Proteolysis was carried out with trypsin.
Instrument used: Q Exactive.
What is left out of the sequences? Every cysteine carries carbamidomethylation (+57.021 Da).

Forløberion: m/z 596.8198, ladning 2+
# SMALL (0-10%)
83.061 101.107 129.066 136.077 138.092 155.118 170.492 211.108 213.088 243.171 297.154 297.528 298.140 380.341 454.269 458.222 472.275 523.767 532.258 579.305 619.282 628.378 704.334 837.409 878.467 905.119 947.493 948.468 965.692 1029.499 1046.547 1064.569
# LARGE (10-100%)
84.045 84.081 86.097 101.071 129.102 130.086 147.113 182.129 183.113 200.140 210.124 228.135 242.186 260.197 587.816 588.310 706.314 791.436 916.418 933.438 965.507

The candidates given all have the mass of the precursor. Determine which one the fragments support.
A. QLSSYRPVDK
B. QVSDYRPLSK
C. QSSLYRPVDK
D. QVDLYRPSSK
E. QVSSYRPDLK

E, namely QVSSYRPDLK. Tally of matched b and y ions: 4 for A, 7 for B, 4 for C, 6 for D and 12 for E.

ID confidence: 99%
Fragment annotation: 147.11 is y1 | 260.20 is y2 | 472.28 is y4 | 628.38 is y5 | 791.44 is y6 | 878.47 is y7 | 965.51 is y8 | 1064.57 is y9 | 228.14 is b2 | 933.44 is b8 | 1046.55 is b9 | 523.77 is b9^2+ | 129.10 is y1-H2O | 130.09 is y1-NH3 | 242.19 is y2-H2O | 243.17 is y2-NH3 | 454.27 is y4-H2O | 947.49 is y8-H2O | 948.47 is y8-NH3 | 210.12 is b2-H2O | 211.11 is b2-NH3 | 297.15 is b3-H2O | 298.14 is b3-NH3 | 704.33 is b6-NH3 | 916.42 is b8-NH3 | 458.22 is b8-H2O^2+ | 1029.50 is b9-NH3 | 101.07 is a1 | 200.14 is a2 | 587.82 is prec-H2O^2+ | 588.31 is prec-NH3^2+ | 213.09 is int. PD | 84.05 is Imm-Q-NH3 | 84.08 is Imm-K-NH3 | 86.10 is Imm-L/I | 101.11 is Imm-K | 136.08 is Imm-Y